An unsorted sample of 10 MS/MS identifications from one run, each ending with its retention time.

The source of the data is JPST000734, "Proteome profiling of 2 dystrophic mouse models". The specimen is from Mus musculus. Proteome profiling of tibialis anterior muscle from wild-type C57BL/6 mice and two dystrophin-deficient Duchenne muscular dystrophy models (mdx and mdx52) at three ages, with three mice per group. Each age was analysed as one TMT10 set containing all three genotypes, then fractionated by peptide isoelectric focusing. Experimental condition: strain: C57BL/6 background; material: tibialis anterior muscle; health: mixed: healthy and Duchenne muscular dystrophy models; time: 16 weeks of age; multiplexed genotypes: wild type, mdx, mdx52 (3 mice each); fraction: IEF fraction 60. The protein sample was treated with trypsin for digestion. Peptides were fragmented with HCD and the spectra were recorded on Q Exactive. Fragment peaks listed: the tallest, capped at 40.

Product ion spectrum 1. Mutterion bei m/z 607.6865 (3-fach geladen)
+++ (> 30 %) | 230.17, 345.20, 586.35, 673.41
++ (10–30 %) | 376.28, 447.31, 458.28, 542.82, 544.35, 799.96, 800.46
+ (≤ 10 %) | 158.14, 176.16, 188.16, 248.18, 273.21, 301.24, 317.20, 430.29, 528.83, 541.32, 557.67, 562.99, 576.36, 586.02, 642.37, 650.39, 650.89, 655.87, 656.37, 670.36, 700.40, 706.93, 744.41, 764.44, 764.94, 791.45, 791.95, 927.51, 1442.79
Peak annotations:
230.17 cleaved tag
317.20 a1
345.20 b1
376.28 y1
430.29 a2
447.31 y2
458.28 b2
541.32 b3-CH4SO
544.35 y6++
576.36 y3
586.35 precursor-CH4SO+++
670.36 b4-CH4SO
673.41 y4
Likeliest peptide: (tmt)-DLM(ox)EGK(tmt)PEAK(tmt) [0.99]
tR = 27.3 min

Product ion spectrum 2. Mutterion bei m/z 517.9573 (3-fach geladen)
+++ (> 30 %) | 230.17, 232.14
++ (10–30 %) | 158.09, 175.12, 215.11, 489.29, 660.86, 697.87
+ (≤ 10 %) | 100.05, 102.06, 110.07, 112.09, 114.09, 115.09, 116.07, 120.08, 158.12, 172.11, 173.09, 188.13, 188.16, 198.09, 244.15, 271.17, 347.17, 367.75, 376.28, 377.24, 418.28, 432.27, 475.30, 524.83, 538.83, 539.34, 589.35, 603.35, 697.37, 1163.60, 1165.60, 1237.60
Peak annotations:
102.06 Imm-E
112.09 Imm-R-NH3
120.08 Imm-F
158.09 y1-NH3
175.12 y1
215.11 y2-NH3
230.17 cleaved tag
232.14 y2
347.17 y3
367.75 b2++
377.24 b1
432.27 b3++
489.29 b4++
538.83 b5++
539.34 b5++ 13C
603.35 b6++
660.86 b7++
Likeliest peptide: (tmt)-FK(tmt)ENVEDGR [0.99]
tR = 25.7 min

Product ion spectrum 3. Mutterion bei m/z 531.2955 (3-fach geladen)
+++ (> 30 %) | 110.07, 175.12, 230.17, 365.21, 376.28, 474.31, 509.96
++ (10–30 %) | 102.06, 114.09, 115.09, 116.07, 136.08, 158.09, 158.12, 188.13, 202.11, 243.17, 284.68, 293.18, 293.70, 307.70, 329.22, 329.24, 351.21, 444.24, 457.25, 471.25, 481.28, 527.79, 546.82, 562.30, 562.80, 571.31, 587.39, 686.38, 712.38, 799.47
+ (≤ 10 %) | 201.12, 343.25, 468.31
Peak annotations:
102.06 Imm-E
158.09 y1-NH3
175.12 y1
230.17 cleaved tag
243.17 b2++
307.70 b3++
329.24 b1
365.21 b4++
468.31 b2-NH3
474.31 y4
509.96 precursor-CH4SO+++
587.39 y5
712.38 b4-NH3
799.47 y7-CH4SO
Likeliest peptide: (tmt)-VREDM(ox)ELSLVR [0.99]
tR = 33.9 min

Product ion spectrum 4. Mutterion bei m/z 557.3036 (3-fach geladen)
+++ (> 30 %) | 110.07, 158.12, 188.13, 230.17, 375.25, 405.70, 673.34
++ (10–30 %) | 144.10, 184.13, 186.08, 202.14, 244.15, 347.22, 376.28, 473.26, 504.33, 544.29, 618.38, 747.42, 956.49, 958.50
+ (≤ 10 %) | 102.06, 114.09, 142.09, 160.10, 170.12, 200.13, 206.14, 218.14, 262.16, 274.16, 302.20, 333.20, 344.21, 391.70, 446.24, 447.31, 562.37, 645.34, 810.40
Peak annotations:
102.06 Imm-E
110.07 Imm-H
230.17 cleaved tag
244.15 y3-NH3++
344.21 b1
376.28 y1
405.70 b5++
447.31 y2
473.26 b2
504.33 y3
544.29 b3
618.38 y4
645.34 a4
673.34 b4
747.42 y5
810.40 b5
Likeliest peptide: (tmt)-NEAEHIENGAK(tmt) [0.99]
tR = 19.9 min

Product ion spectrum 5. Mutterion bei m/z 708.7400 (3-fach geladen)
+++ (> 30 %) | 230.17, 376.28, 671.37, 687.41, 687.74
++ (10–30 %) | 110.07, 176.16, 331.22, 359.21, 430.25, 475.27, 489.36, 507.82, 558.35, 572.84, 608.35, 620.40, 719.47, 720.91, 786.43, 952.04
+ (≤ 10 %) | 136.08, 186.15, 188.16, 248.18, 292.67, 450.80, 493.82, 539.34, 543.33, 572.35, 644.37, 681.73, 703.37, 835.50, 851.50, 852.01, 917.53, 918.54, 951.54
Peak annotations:
230.17 cleaved tag
331.22 a1
359.21 b1
376.28 y1
430.25 b2
450.80 b4++
489.36 y2
507.82 b5++
543.33 b3
572.35 b6++
620.40 y3
687.41 precursor-CH4SO+++
687.74 precursor-CH4SO+++ 13C
703.37 b8++
719.47 y4
917.53 y6-CH4SO
918.54 y6-CH4SO 13C
Likeliest peptide: (tmt)-EALK(tmt)NEM(ox)DVMIK(tmt) [0.99]
tR = 38.6 min

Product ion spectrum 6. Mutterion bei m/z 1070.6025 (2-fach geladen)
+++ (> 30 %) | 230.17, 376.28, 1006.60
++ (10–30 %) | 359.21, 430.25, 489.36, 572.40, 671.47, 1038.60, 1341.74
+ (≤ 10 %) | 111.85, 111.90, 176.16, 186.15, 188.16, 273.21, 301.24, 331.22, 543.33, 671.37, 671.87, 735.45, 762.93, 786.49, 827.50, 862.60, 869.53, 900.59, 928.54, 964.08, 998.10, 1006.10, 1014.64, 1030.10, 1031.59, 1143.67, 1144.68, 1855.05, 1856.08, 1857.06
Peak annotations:
230.17 cleaved tag
331.22 a1
359.21 b1
376.28 y1
430.25 b2
489.36 y2
543.33 b3
572.40 y3-CH4SO
671.47 y4-CH4SO
786.49 y5-CH4SO
900.59 b4
1014.64 b5
1038.60 precursor-CH4SO++
1143.67 b6
1144.68 b6 13C
1341.74 b8-CH4SO
Likeliest peptide: (tmt)-EALK(tmt)NEM(ox)DVM(ox)IK(tmt) [0.99]
tR = 34.7 min

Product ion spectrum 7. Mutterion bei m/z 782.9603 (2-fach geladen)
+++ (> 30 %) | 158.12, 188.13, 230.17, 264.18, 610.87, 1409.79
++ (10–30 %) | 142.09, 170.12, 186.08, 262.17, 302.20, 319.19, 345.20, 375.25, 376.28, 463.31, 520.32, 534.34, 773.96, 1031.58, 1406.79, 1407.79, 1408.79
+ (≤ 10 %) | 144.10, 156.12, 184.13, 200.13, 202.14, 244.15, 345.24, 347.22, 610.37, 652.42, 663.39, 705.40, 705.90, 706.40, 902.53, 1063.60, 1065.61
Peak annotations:
230.17 cleaved tag
345.20 b1
376.28 y1
463.31 y2
534.34 y3
610.87 y7++
663.39 y4
773.96 precursor-H2O++
902.53 b4
1031.58 b5
Likeliest peptide: (tmt)-DAK(tmt)EEASK(tmt) [0.99]
tR = 17.9 min

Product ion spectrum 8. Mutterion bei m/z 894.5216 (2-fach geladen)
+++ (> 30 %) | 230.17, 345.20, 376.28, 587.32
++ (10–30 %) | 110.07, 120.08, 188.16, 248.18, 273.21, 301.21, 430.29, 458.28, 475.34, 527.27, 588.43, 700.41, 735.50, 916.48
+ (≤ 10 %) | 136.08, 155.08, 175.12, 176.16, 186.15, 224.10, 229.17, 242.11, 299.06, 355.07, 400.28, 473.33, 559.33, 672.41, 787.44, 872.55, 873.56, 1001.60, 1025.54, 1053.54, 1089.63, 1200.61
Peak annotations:
110.07 Imm-H
120.08 Imm-F
230.17 cleaved tag
345.20 b1
376.28 y1
430.29 a2
458.28 b2
475.34 y2
527.27 b7++
559.33 a3
587.32 b3
588.43 y3
672.41 a4
700.41 b4
735.50 y4
787.44 b5
872.55 y5
873.56 y5 13C
916.48 b6
1001.60 y6
1025.54 a7
1053.54 b7
1200.61 b8
Likeliest peptide: (tmt)-DIELSEHFLVK(tmt) [0.99]
tR = 49.2 min

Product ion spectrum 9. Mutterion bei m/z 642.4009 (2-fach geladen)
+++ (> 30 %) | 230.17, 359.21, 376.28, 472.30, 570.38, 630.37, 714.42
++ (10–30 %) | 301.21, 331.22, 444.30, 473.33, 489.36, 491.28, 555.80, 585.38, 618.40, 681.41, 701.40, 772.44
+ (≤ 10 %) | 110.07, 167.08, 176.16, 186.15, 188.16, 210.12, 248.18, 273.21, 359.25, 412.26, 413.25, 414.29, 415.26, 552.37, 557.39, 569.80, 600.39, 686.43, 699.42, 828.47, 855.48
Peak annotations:
230.17 cleaved tag
331.22 a1
359.21 b1
359.25 y1-NH3
376.28 y1
444.30 a2
472.30 b2
473.33 y2
552.37 y3-H2O
557.39 a3
570.38 y3
585.38 b3
681.41 y4-H2O
686.43 a4
699.42 y4
714.42 b4
Likeliest peptide: (tmt)-EIIEPPK(tmt) [0.98]
tR = 38.9 min

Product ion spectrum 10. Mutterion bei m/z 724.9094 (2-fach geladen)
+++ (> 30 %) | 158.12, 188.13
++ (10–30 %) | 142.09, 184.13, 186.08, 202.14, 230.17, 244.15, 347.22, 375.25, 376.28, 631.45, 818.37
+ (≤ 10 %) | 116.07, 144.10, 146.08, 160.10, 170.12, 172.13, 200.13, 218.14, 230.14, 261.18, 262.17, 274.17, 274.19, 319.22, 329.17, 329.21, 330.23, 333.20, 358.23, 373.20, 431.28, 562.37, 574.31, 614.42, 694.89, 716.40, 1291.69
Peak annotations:
230.17 cleaved tag
330.23 a1
358.23 b1
376.28 y1
574.31 b3
614.42 y3-NH3
631.45 y3
716.40 precursor-NH3++
818.37 b5
Likeliest peptide: (tmt)-QSEEDVRK(tmt) [0.95]
tR = 16.4 min